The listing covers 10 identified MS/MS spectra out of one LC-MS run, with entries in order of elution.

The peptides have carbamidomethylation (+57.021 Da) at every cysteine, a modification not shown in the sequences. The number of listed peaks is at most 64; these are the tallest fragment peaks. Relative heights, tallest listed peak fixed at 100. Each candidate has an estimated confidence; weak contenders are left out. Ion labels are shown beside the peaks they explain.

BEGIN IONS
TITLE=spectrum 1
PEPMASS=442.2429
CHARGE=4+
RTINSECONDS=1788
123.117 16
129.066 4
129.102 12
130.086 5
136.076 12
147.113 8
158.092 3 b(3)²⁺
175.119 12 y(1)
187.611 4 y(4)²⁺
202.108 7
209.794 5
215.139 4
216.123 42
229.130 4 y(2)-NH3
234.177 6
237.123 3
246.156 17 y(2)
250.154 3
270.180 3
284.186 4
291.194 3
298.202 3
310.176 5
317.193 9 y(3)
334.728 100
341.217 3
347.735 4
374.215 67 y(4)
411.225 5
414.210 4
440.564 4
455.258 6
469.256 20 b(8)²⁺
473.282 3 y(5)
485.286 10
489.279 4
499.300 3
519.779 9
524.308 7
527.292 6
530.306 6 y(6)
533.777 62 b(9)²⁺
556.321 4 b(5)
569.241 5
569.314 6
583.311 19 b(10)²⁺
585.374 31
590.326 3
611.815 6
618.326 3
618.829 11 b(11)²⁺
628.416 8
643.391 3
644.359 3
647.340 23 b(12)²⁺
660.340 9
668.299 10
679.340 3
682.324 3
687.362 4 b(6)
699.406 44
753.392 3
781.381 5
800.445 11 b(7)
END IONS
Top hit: RGTQLMLHEVAGVGAAR (99%)
Elemental formula: C74H128N26O22S | Bond coverage: 13 of 16 | Protein match: Probable cytosol aminopeptidase (pepA, Q0K7F5) | Protein positions: 64-80 | Protein's organism: Cupriavidus necator | Observed mass: 1764.942 Da | Residues the ladder does not order: R1-T3, Q4-L5

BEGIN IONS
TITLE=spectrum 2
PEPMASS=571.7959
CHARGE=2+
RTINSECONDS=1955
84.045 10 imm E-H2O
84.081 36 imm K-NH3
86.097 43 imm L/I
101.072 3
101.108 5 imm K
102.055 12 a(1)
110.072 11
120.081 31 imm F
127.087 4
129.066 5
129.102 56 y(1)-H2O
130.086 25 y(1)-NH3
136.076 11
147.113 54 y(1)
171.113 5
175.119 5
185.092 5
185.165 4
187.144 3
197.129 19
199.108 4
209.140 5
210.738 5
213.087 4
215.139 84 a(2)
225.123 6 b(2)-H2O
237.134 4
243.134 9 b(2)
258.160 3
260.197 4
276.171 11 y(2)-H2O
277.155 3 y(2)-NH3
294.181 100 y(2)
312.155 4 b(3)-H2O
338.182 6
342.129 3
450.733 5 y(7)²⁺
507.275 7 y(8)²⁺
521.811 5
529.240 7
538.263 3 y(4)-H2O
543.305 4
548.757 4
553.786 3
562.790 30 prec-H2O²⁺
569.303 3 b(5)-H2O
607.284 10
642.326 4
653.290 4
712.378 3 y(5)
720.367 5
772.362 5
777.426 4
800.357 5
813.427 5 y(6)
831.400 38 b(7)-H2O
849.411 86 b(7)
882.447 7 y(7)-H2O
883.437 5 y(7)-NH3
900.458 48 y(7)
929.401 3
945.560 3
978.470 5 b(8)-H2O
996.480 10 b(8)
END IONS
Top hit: EISTRFDFK (99%)
Elemental formula: C52H79N13O16 | Bond coverage: 6 of 8 | Protein match: Nucleotide-binding protein H16_A3060 (H16_A3060, Q0K786) | Protein positions: 25-33 | Protein's organism: Cupriavidus necator | Observed mass: 1141.577 Da | Residues the ladder does not order: R5-D7

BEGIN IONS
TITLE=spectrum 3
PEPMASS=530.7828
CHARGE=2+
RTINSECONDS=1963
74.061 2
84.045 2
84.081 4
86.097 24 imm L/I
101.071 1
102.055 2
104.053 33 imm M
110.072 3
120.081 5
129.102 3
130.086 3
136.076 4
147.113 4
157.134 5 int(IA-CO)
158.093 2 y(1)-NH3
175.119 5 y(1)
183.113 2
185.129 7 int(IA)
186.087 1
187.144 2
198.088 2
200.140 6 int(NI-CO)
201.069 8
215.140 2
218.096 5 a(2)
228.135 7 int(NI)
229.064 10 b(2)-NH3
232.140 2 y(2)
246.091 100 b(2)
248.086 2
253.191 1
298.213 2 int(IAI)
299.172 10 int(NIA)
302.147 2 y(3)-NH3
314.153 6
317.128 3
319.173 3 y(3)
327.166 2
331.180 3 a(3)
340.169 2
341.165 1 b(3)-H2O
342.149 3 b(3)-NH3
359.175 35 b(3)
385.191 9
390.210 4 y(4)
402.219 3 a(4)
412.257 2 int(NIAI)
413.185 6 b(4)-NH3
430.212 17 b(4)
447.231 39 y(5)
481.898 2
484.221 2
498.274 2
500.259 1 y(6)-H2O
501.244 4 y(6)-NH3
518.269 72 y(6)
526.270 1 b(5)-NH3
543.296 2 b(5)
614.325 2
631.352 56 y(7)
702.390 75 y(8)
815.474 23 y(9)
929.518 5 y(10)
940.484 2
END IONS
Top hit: MNIAIAGASGR (99%)
Elemental formula: C43H77N15O14S | Bond coverage: 10 of 10 | Protein match: 4-hydroxy-tetrahydrodipicolinate reductase (dapB, Q0K705) | Protein positions: 1-11 | Protein's organism: Cupriavidus necator | Observed mass: 1059.551 Da | Residues the ladder does not order: none

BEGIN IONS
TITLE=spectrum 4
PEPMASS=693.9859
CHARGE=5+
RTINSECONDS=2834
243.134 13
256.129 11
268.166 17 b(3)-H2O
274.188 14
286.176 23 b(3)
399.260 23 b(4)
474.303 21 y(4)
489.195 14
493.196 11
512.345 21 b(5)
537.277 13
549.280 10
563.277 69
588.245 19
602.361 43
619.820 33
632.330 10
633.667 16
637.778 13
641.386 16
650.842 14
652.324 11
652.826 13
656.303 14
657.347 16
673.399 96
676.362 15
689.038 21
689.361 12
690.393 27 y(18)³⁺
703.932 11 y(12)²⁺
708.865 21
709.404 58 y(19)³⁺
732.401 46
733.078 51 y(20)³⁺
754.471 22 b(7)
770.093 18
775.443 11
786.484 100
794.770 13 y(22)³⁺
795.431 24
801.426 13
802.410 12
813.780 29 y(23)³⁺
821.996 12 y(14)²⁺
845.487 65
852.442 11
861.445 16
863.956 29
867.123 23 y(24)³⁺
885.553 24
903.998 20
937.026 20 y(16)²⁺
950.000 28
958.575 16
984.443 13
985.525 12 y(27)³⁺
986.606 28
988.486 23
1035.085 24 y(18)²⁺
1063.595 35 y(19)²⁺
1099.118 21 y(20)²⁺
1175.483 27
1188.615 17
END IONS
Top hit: ITALILEICGGQAGPVDDHVVNLPQRKPVSLR (90%)
Elemental formula: C152H257N45O45S | Bond coverage: 14 of 31 | Protein match: Phenylalanine--tRNA ligase beta subunit (pheT, Q0KBY8) | Protein positions: 383-414 | Protein's organism: Cupriavidus necator | Observed mass: 3464.893 Da | Residues the ladder does not order: I1-A3, L6-E7, G11-Q12, P15-V16, H19-V20, V21-P28, V29-R32
Probably mixed in: TSDNAGDGTTTATVLAQSIVR/3 at m/z 693.35, with 274.188: y(2) | 489.195: b(5) | 602.361: y(5) | 673.399: y(6) | 786.484: y(7) | 885.553: y(8) | 986.606: y(9)

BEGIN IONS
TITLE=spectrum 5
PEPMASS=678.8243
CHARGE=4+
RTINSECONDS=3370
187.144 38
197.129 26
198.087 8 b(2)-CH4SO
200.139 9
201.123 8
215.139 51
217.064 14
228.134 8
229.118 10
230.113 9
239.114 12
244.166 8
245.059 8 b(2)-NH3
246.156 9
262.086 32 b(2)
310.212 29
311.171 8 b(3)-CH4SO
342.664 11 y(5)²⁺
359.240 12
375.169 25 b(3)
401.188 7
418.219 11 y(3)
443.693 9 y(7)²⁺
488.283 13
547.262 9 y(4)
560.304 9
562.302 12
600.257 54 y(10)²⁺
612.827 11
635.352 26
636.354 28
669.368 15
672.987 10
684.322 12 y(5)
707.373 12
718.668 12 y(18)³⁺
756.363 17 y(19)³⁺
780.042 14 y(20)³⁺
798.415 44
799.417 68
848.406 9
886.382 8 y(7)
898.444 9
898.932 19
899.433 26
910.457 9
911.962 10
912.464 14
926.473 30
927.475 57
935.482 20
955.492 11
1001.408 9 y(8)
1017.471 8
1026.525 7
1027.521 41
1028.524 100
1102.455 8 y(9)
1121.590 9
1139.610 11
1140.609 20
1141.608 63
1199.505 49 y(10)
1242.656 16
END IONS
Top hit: M(ox)NLALFDLDHTLIPTDSDHEWGR (99%)
Elemental formula: C119H178N32O39S | Bond coverage: 11 of 22 | Protein match: HAD-IB family hydrolase (E6A55_15695, A0AAE6DHA8) | Protein positions: 1-23 | Protein's organism: Cupriavidus necator | Observed mass: 2711.268 Da | Residues the ladder does not order: M1-N2, F6-I13, S17-D18, W21-R23
Probably mixed in: LTLTQYFELAR/2 at m/z 677.87, with 215.139: b(2) | 246.156: y(2) | 359.240: y(3) | 488.283: y(4) | 635.352: y(5) | 798.415: y(6) | 926.473: y(7) | 1027.521: y(8) | 1140.609: y(9)

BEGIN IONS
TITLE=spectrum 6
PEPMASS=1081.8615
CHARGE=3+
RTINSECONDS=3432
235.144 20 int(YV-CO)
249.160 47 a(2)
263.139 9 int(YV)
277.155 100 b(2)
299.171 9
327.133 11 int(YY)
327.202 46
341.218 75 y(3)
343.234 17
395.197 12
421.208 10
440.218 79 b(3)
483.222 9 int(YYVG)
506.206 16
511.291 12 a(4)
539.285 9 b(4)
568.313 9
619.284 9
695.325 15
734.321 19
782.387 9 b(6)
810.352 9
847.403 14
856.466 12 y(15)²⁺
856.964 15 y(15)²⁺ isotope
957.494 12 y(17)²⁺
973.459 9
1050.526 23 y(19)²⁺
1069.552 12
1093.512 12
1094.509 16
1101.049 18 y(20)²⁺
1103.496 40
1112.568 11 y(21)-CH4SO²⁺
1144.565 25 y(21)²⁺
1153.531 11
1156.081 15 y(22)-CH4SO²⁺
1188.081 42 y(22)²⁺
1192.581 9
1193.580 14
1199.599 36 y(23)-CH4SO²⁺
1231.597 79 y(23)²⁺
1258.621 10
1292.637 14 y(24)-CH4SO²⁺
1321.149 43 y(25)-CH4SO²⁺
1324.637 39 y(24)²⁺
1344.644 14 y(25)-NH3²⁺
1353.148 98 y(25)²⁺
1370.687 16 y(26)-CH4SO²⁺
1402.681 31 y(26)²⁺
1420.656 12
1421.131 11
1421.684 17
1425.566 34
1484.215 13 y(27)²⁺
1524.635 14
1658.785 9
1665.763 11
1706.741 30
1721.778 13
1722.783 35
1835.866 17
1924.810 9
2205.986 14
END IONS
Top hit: IYYVGWSSSTGESDWALRPLLASESM(ox)PPK (90%)
Elemental formula: C147H219N35O46S | Bond coverage: 12 of 28 | Observed mass: 3242.563 Da | Residues the ladder does not order: I1-Y2, G11-E12, S13-D14, W15-M26, P27-K29
Probably mixed in: VVQLGDEVEVM(ox)VLDIDEDK/2 at m/z 1081.03, with 327.202: b(3) | 506.206: y(4) | 734.321: y(6) | 847.403: y(7) | 1093.512: y(9) | 1192.581: y(10) | 1721.778: y(15)

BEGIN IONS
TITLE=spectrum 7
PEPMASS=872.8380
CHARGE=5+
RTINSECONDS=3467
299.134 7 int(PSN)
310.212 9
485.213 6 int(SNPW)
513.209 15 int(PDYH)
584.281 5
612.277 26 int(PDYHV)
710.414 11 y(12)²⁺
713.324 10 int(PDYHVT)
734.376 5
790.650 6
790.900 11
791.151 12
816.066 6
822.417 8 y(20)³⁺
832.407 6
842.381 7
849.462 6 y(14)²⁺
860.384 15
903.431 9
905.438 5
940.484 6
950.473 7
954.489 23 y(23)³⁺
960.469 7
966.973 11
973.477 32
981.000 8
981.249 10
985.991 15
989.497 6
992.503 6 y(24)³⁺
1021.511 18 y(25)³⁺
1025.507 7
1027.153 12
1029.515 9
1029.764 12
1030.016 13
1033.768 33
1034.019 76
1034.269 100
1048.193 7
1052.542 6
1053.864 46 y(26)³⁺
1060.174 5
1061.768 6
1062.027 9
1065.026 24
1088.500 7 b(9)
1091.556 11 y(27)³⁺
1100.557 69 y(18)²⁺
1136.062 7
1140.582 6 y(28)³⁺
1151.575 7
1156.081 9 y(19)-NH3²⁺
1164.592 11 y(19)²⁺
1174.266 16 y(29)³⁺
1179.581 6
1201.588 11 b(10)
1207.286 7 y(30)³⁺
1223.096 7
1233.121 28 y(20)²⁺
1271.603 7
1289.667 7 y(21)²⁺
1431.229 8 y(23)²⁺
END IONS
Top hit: VEPDYHVTFLPSNPWIHQPFEEYDTLRPHNLAAWLK (90%)
Elemental formula: C206H291N51O55 | Bond coverage: 14 of 35 | Protein match: Phosphoribosyltransferase (H16_A2353, Q0K973) | Protein positions: 140-175 | Protein's organism: Cupriavidus necator | Observed mass: 4359.154 Da | Residues the ladder does not order: V1-H6, P14-W15, P19-E22, Y23-D24, T25-K36

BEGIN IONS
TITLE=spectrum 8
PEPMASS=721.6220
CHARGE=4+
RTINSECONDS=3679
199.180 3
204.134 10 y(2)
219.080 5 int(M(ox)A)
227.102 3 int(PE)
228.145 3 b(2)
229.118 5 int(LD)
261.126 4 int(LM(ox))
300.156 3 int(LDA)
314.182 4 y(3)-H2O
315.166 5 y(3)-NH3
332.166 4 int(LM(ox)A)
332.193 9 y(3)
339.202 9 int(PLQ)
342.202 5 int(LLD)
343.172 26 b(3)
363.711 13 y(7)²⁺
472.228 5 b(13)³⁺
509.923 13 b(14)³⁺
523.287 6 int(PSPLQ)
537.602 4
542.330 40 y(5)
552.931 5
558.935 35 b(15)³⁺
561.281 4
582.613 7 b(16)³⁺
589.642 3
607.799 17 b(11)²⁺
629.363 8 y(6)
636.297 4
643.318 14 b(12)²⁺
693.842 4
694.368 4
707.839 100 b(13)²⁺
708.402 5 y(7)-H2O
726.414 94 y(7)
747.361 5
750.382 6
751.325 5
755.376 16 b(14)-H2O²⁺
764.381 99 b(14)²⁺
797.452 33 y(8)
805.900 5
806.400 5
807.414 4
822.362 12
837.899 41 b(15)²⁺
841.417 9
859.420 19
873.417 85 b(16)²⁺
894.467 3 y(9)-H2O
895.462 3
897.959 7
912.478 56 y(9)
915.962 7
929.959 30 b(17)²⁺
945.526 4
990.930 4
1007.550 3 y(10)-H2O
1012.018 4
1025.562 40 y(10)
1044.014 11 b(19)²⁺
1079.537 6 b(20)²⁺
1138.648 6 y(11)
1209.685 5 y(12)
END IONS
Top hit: RADGRLPEGFDAELM(ox)ALLDAPSPLQGK (99%)
Elemental formula: C125H203N35O41S | Bond coverage: 16 of 26 | Protein match: Transketolase (BJN34_31390, A0A1U9V0B8) | Protein positions: 333-359 | Protein's organism: Cupriavidus necator | Observed mass: 2882.459 Da | Residues the ladder does not order: R1-A2, G4-D11, P23-L24, G26-K27

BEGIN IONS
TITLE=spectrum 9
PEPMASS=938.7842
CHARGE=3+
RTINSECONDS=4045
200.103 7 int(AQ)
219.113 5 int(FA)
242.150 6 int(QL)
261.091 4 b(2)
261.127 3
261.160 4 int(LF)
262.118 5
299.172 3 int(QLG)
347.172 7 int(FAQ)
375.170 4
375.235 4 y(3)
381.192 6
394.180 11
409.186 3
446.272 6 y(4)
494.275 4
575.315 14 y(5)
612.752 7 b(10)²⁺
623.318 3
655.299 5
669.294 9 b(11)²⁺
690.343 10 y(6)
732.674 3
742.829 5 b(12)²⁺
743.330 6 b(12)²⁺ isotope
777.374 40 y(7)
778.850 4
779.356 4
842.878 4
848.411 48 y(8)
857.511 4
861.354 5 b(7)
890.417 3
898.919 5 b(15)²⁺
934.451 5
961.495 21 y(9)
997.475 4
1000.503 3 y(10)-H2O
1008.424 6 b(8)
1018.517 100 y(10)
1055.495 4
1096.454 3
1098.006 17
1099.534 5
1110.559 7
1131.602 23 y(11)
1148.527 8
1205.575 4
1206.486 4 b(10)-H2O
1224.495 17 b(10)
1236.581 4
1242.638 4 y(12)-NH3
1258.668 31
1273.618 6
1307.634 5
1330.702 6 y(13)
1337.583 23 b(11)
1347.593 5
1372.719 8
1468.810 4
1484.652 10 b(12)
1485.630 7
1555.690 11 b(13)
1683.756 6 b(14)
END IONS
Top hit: MESTFHQFSELFAQLGLASDEASIR (99%)
Elemental formula: C124H188N32O41S | Bond coverage: 16 of 24 | Protein match: DUF2789 domain-containing protein (H16_A1448, Q0KBN8) | Protein positions: 1-25 | Protein's organism: Cupriavidus necator | Observed mass: 2813.331 Da | Residues the ladder does not order: M1-E2, S3-Q7, S9-E10, S23-R25

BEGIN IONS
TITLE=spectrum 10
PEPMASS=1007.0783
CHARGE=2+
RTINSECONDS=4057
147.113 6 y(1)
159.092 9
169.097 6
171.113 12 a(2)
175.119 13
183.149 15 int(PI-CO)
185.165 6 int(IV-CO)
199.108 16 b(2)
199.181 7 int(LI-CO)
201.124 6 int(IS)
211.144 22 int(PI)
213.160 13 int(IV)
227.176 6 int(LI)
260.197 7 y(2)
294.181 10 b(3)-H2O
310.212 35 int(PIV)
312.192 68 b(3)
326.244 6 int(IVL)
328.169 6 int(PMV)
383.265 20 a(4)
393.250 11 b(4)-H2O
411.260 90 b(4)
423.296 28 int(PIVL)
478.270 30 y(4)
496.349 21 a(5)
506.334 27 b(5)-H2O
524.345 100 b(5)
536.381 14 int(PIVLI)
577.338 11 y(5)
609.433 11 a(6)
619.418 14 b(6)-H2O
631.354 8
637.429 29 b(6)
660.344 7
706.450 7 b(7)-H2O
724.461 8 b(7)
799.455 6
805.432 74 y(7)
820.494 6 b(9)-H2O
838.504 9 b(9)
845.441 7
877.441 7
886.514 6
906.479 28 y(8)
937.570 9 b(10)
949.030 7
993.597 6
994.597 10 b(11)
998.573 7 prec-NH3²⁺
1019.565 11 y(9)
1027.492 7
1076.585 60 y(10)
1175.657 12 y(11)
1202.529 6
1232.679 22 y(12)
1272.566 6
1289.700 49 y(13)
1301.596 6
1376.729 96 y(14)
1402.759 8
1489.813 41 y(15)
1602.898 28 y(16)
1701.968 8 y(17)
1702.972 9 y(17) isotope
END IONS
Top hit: TPIVLISGGVGLTPMVSMLK (99%)
Elemental formula: C91H161N21O25S2 | Bond coverage: 16 of 19 | Protein match: Flavohemoprotein (hmp, P39662) | Protein positions: 267-286 | Protein's organism: Cupriavidus necator | Observed mass: 2012.142 Da | Residues the ladder does not order: T1-P2, P14-M15, S17-M18

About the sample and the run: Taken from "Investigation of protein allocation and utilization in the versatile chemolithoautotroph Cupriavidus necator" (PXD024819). This one is from Cupriavidus necator H16. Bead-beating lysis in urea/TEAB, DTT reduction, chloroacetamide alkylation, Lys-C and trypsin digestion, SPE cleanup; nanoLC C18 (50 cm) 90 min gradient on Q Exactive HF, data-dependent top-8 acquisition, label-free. Sample conditions: strain: H16 (DSM 428); genome: GCA_000009285.2; material: whole cells; setting: chemostat steady state; medium: minimal medium, ammonium limitation (fructose carbon source); dilution rate: 0.20 per hour. Digestion enzyme: trypsin. Instrument and fragmentation method: Q Exactive HF, HCD.